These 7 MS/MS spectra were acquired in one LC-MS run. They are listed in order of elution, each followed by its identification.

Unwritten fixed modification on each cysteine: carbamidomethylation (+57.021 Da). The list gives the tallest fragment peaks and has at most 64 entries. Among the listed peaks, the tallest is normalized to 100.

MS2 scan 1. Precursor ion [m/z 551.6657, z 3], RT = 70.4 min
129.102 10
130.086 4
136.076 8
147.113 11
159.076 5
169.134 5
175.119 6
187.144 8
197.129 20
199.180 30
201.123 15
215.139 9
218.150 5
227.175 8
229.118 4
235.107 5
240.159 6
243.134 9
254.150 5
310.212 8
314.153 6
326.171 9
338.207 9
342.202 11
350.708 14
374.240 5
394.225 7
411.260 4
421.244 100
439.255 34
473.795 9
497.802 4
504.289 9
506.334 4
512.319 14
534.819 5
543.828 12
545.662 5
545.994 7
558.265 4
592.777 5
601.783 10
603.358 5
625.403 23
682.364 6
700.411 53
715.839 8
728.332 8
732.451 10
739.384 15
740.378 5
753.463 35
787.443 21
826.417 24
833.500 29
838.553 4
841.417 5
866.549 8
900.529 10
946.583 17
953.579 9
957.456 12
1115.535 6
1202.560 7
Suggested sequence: RLELLQLSPVKNSR
Posterior probability: 99%
Calculated monoisotopic mass: 1651.9733 Da
Bond coverage: 8 of 13
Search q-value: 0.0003
Measured neutral mass: 1651.975 Da
Assignments:
129.102 10 unknown
130.086 4 unknown
136.076 8 unknown
147.113 11 unknown
159.076 5 unknown
169.134 5 unknown
175.119 6 y1
187.144 8 unknown
197.129 20 unknown
199.180 30 unknown
201.123 15 unknown
215.139 9 unknown
218.150 5 unknown
227.175 8 unknown
229.118 4 unknown
235.107 5 unknown
240.159 6 unknown
243.134 9 unknown
254.150 5 unknown
310.212 8 unknown
314.153 6 unknown
326.171 9 unknown
338.207 9 unknown
342.202 11 unknown
350.708 14 y6++
374.240 5 unknown
394.225 7 y7++
411.260 4 unknown
421.244 100 unknown
439.255 34 unknown
473.795 9 unknown
497.802 4 unknown
504.289 9 y4
506.334 4 unknown
512.319 14 b4
534.819 5 unknown
543.828 12 unknown
545.662 5 prec-H2O+++
545.994 7 prec-NH3+++
558.265 4 unknown
592.777 5 unknown
601.783 10 unknown
603.358 5 y5
625.403 23 b5
682.364 6 unknown
700.411 53 y6
715.839 8 unknown
728.332 8 unknown
732.451 10 unknown
739.384 15 unknown
740.378 5 unknown
753.463 35 b6
787.443 21 y7
826.417 24 unknown
833.500 29 unknown
838.553 4 a7
841.417 5 unknown
866.549 8 b7
900.529 10 y8
946.583 17 unknown
953.579 9 b8
957.456 12 unknown
1115.535 6 unknown
1202.560 7 unknown

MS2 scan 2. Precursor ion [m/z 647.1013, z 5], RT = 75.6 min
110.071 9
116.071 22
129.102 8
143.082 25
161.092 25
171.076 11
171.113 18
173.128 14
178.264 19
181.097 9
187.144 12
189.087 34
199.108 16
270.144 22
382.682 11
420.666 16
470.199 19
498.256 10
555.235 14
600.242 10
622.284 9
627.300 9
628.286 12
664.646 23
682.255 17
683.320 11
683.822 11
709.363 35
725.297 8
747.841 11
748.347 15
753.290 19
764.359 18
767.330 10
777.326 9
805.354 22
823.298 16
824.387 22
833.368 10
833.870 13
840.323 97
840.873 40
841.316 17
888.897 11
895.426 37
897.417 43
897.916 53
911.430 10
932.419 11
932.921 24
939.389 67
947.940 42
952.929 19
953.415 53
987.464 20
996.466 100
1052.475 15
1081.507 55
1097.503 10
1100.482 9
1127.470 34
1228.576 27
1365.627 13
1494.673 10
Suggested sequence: STVSANHSNNDIPTIADEHFWADNYERK
Posterior probability: 99%
Calculated monoisotopic mass: 3230.4653 Da
Bond coverage: 14 of 27
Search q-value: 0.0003
Measured neutral mass: 3230.470 Da
Assignments:
110.071 9 Imm-H
116.071 22 unknown
129.102 8 y1-H2O
143.082 25 unknown
161.092 25 a2
171.076 11 b2-H2O
171.113 18 PT-CO internal
173.128 14 unknown
178.264 19 unknown
181.097 9 PT-H2O internal
187.144 12 unknown
189.087 34 b2
199.108 16 PT internal
270.144 22 b3-H2O
382.682 11 unknown
420.666 16 unknown
470.199 19 unknown
498.256 10 PTIAD internal
555.235 14 b11-H2O++
600.242 10 unknown
622.284 9 unknown
627.300 9 PTIADE internal
628.286 12 unknown
664.646 23 y16+++
682.255 17 unknown
683.320 11 y10++
683.822 11 y10++ M+1
709.363 35 y5
725.297 8 unknown
747.841 11 y11++
748.347 15 y11++ M+1
753.290 19 unknown
764.359 18 unknown
767.330 10 b8-NH3
777.326 9 unknown
805.354 22 y12++
823.298 16 unknown
824.387 22 y6
833.368 10 unknown
833.870 13 unknown
840.323 97 unknown
840.873 40 y13++
841.316 17 unknown
888.897 11 y14-NH3++
895.426 37 y7
897.417 43 y14++
897.916 53 y14++ M+1
911.430 10 unknown
932.419 11 unknown
932.921 24 unknown
939.389 67 unknown
947.940 42 y15++
952.929 19 unknown
953.415 53 unknown
987.464 20 y16-H2O++
996.466 100 y16++
1052.475 15 unknown
1081.507 55 y8
1097.503 10 unknown
1100.482 9 unknown
1127.470 34 b11
1228.576 27 y9
1365.627 13 y10
1494.673 10 y11

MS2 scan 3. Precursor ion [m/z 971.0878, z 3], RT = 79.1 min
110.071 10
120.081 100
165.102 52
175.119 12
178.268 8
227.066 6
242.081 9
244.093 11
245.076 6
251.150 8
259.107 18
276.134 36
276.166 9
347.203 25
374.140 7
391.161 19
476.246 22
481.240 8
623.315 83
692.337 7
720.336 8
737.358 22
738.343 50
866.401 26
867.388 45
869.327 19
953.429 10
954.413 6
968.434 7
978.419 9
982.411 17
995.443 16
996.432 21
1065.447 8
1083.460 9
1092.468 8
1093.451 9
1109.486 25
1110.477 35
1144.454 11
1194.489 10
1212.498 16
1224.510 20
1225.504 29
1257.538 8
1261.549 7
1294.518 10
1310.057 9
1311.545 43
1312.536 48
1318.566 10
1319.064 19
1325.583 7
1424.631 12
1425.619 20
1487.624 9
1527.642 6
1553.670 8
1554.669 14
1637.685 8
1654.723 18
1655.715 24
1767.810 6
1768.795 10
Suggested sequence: FQDEEQTEHLTELSDNEENFEATR
Posterior probability: 99%
Calculated monoisotopic mass: 2910.2428 Da
Bond coverage: 17 of 23
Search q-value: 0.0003
Measured neutral mass: 2910.242 Da
Assignments:
110.071 10 Imm-H
120.081 100 Imm-F
165.102 52 y3-H2O++
175.119 12 y1
178.268 8 unknown
227.066 6 DE-H2O internal
242.081 9 unknown
244.093 11 QD internal
245.076 6 DE internal
251.150 8 HL internal
259.107 18 b2-NH3
276.134 36 b2
276.166 9 y2
347.203 25 y3
374.140 7 unknown
391.161 19 b3
476.246 22 y4
481.240 8 TEHL internal
623.315 83 y5
692.337 7 unknown
720.336 8 y6-NH3
737.358 22 y6
738.343 50 unknown
866.401 26 y7
867.388 45 unknown
869.327 19 unknown
953.429 10 unknown
954.413 6 unknown
968.434 7 unknown
978.419 9 y8-NH3
982.411 17 unknown
995.443 16 y8
996.432 21 unknown
1065.447 8 unknown
1083.460 9 unknown
1092.468 8 y9-NH3
1093.451 9 unknown
1109.486 25 y9
1110.477 35 unknown
1144.454 11 b9
1194.489 10 unknown
1212.498 16 unknown
1224.510 20 y10
1225.504 29 y10 M+1
1257.538 8 b10
1261.549 7 unknown
1294.518 10 y11-NH3
1310.057 9 unknown
1311.545 43 y11
1312.536 48 unknown
1318.566 10 unknown
1319.064 19 unknown
1325.583 7 unknown
1424.631 12 y12
1425.619 20 unknown
1487.624 9 b12
1527.642 6 unknown
1553.670 8 y13
1554.669 14 y13 M+1
1637.685 8 y14-NH3
1654.723 18 y14
1655.715 24 y14 M+1
1767.810 6 y15
1768.795 10 unknown

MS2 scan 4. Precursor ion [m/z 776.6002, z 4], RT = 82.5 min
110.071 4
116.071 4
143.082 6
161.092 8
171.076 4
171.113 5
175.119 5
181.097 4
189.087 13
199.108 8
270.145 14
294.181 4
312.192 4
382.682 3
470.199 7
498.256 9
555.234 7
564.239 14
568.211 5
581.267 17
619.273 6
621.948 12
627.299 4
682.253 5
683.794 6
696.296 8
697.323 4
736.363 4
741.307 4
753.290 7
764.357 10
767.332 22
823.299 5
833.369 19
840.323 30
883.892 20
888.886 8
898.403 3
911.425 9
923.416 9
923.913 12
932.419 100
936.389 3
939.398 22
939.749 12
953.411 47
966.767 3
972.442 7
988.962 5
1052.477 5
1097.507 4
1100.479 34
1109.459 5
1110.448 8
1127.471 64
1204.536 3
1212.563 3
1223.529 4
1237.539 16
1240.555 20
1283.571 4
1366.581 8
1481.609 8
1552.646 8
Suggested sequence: STVSANHSNNDIPTIADEHFWADNYER
Posterior probability: 99%
Calculated monoisotopic mass: 3102.3704 Da
Bond coverage: 17 of 26
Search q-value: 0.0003
Measured neutral mass: 3102.372 Da
Assignments:
110.071 4 Imm-H
116.071 4 unknown
143.082 6 unknown
161.092 8 a2
171.076 4 b2-H2O
171.113 5 PT-CO internal
175.119 5 y1
181.097 4 PT-H2O internal
189.087 13 b2
199.108 8 PT internal
270.145 14 b3-H2O
294.181 4 IPT-H2O internal
312.192 4 IPT internal
382.682 3 unknown
470.199 7 unknown
498.256 9 PTIAD internal
555.234 7 b11-H2O++
564.239 14 b11++
568.211 5 unknown
581.267 17 y4
619.273 6 y9++
621.948 12 y15+++
627.299 4 PTIADE internal
682.253 5 unknown
683.794 6 y10++
696.296 8 y5
697.323 4 b7
736.363 4 unknown
741.307 4 y11++
753.290 7 unknown
764.357 10 unknown
767.332 22 y6
823.299 5 unknown
833.369 19 y13++
840.323 30 unknown
883.892 20 y14++
888.886 8 unknown
898.403 3 b9
911.425 9 unknown
923.416 9 y15-H2O++
923.913 12 y15-NH3++
932.419 100 y15++
936.389 3 y7-NH3
939.398 22 unknown
939.749 12 unknown
953.411 47 y7
966.767 3 unknown
972.442 7 y25+++
988.962 5 y16++
1052.477 5 unknown
1097.507 4 unknown
1100.479 34 y8
1109.459 5 b11-H2O
1110.448 8 b11-NH3
1127.471 64 b11
1204.536 3 unknown
1212.563 3 a12
1223.529 4 b12-NH3
1237.539 16 y9
1240.555 20 b12
1283.571 4 unknown
1366.581 8 y10
1481.609 8 y11
1552.646 8 y12

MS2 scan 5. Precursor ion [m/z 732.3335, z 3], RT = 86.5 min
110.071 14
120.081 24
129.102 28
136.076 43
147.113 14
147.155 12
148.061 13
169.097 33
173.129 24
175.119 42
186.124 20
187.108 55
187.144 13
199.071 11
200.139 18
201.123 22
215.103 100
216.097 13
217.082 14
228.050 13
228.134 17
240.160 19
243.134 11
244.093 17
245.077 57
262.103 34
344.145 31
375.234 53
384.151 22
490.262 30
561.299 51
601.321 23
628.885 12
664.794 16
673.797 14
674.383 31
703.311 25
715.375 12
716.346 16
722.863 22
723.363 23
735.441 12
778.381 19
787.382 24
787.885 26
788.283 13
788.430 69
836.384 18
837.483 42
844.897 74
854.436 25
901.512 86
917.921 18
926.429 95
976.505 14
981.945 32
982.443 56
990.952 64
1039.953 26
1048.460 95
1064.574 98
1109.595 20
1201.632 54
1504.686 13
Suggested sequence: VDEYDENEHYLNLADSLR
Posterior probability: 99%
Calculated monoisotopic mass: 2193.9815 Da
Bond coverage: 15 of 17
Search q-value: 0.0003
Measured neutral mass: 2193.979 Da
Assignments:
110.071 14 Imm-H
120.081 24 unknown
129.102 28 unknown
136.076 43 Imm-Y
147.113 14 unknown
147.155 12 unknown
148.061 13 unknown
169.097 33 unknown
173.129 24 SL-CO internal
175.119 42 y1
186.124 20 unknown
187.108 55 a2
187.144 13 unknown
199.071 11 unknown
200.139 18 LN-CO internal
201.123 22 SL internal
215.103 100 b2
216.097 13 EN-CO internal
217.082 14 DE-CO internal
228.050 13 unknown
228.134 17 LN internal
240.160 19 unknown
243.134 11 unknown
244.093 17 EN internal
245.077 57 DE internal
262.103 34 unknown
344.145 31 b3
375.234 53 y3
384.151 22 unknown
490.262 30 y4
561.299 51 y5
601.321 23 y10++
628.885 12 unknown
664.794 16 unknown
673.797 14 unknown
674.383 31 y6
703.311 25 unknown
715.375 12 unknown
716.346 16 unknown
722.863 22 y12++
723.363 23 y12++ M+1
735.441 12 unknown
778.381 19 y13-H2O++
787.382 24 y13++
787.885 26 y13++ M+1
788.283 13 unknown
788.430 69 y7
836.384 18 y14-NH3++
837.483 42 unknown
844.897 74 y14++
854.436 25 unknown
901.512 86 y8
917.921 18 y15-NH3++
926.429 95 y15++
976.505 14 unknown
981.945 32 y16-H2O++
982.443 56 y16-NH3++
990.952 64 y16++
1039.953 26 y17-NH3++
1048.460 95 y17++
1064.574 98 y9
1109.595 20 unknown
1201.632 54 y10
1504.686 13 unknown

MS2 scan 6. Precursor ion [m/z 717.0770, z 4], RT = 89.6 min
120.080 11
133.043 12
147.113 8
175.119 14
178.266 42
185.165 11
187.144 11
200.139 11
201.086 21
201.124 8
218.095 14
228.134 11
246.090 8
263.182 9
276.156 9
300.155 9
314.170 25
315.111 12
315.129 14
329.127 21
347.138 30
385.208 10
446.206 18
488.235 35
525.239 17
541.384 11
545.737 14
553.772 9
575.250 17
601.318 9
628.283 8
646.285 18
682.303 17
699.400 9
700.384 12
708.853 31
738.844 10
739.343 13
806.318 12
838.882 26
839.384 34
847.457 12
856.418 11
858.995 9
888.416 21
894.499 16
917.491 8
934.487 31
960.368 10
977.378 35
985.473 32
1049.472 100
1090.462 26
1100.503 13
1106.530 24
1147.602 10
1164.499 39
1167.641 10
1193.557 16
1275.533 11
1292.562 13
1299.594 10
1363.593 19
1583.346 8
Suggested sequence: CSVVEACGNIVAELAQDPQTM[Oxidation]EHYK
Posterior probability: 99%
Calculated monoisotopic mass: 2864.2779 Da
Bond coverage: 14 of 24
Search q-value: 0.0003
Measured neutral mass: 2864.279 Da
Assignments:
120.080 11 unknown
133.043 12 a1
147.113 8 y1
175.119 14 unknown
178.266 42 unknown
185.165 11 unknown
187.144 11 unknown
200.139 11 NI-CO internal
201.086 21 EA internal
201.124 8 unknown
218.095 14 unknown
228.134 11 NI internal
246.090 8 unknown
263.182 9 unknown
276.156 9 unknown
300.155 9 VEA internal
314.170 25 AEL internal
315.111 12 unknown
315.129 14 AQD internal
329.127 21 b3-H2O
347.138 30 b3
385.208 10 AELA internal
446.206 18 b4
488.235 35 unknown
525.239 17 y8++
541.384 11 unknown
545.737 14 unknown
553.772 9 unknown
575.250 17 b5
601.318 9 unknown
628.283 8 unknown
646.285 18 b6
682.303 17 y11++
699.400 9 unknown
700.384 12 unknown
708.853 31 unknown
738.844 10 y12++
739.343 13 y12++ M+1
806.318 12 b7
838.882 26 y14++
839.384 34 y14++ M+1
847.457 12 unknown
856.418 11 y15-CH4SO++
858.995 9 unknown
888.416 21 y15++
894.499 16 unknown
917.491 8 unknown
934.487 31 unknown
960.368 10 unknown
977.378 35 b9
985.473 32 y8-CH4SO
1049.472 100 y8
1090.462 26 b10
1100.503 13 y9-CH4SO
1106.530 24 unknown
1147.602 10 unknown
1164.499 39 y9
1167.641 10 unknown
1193.557 16 unknown
1275.533 11 y10-NH3
1292.562 13 y10
1299.594 10 y11-CH4SO
1363.593 19 y11
1583.346 8 unknown

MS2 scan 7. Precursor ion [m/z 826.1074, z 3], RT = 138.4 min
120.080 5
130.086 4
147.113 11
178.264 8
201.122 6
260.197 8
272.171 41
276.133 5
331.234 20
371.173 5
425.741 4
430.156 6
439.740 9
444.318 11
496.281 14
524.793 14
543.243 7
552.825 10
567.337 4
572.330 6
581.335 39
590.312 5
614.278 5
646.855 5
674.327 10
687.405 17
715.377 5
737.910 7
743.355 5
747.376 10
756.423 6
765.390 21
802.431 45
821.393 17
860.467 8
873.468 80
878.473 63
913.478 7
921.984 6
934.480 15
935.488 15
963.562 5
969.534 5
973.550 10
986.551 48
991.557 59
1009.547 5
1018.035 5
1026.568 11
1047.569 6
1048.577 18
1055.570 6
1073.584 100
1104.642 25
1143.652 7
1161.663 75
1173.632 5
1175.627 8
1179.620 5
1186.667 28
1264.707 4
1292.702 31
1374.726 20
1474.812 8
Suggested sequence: EAM[Oxidation]LKPNIIFQQLLFWTDPR
Posterior probability: 90%
Calculated monoisotopic mass: 2475.2984 Da
Bond coverage: 9 of 19
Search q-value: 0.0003
Measured neutral mass: 2475.300 Da
Assignments:
120.080 5 Imm-F
130.086 4 unknown
147.113 11 unknown
178.264 8 unknown
201.122 6 unknown
260.197 8 unknown
272.171 41 y2
276.133 5 unknown
331.234 20 unknown
371.173 5 unknown
425.741 4 unknown
430.156 6 unknown
439.740 9 unknown
444.318 11 unknown
496.281 14 unknown
524.793 14 unknown
543.243 7 unknown
552.825 10 unknown
567.337 4 unknown
572.330 6 unknown
581.335 39 unknown
590.312 5 unknown
614.278 5 unknown
646.855 5 unknown
674.327 10 y5
687.405 17 unknown
715.377 5 b12++
737.910 7 unknown
743.355 5 unknown
747.376 10 unknown
756.423 6 unknown
765.390 21 unknown
802.431 45 unknown
821.393 17 y6
860.467 8 unknown
873.468 80 unknown
878.473 63 unknown
913.478 7 b8
921.984 6 unknown
934.480 15 y7
935.488 15 y7 M+1
963.562 5 unknown
969.534 5 unknown
973.550 10 unknown
986.551 48 unknown
991.557 59 unknown
1009.547 5 b9-NH3
1018.035 5 unknown
1026.568 11 b9
1047.569 6 y8
1048.577 18 unknown
1055.570 6 unknown
1073.584 100 unknown
1104.642 25 unknown
1143.652 7 unknown
1161.663 75 unknown
1173.632 5 b10
1175.627 8 y9
1179.620 5 unknown
1186.667 28 unknown
1264.707 4 unknown
1292.702 31 unknown
1374.726 20 unknown
1474.812 8 unknown
Probably co-isolated: EQIHGSIIILGMLSLADNEIALK, charge 3, m/z 826.79; its peaks: y1 147.113, y2 260.197, y3 331.234, y4 444.318, y6 687.405, b7 765.390, y7 802.431, y8 873.468, b8 878.473, y9 986.551, b9 991.557, y10 1073.584, b10 1104.642, b11 1161.663, y11 1186.667, b12 1292.702, y13 1374.726

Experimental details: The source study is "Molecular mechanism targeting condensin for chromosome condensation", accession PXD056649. Source organism: Saccharomyces cerevisiae. Purified proteins crosslinked with BS3 (or EDC/NHS), resolved by SDS-PAGE, bands reduced, alkylated, digested with GluC plus trypsin or trypsin only; EASY-Spray 50 cm C18 nanoLC, Orbitrap Fusion Lumos, high/high MS and MS2 in Orbitrap. Sample details: material: recombinant full-length Sgo1 with condensin holo-complex; treatment: BS3 crosslinking; extract: gel band, GluC then trypsin digest. Proteins were proteolysed with trypsin. Instrument | Orbitrap Fusion Lumos.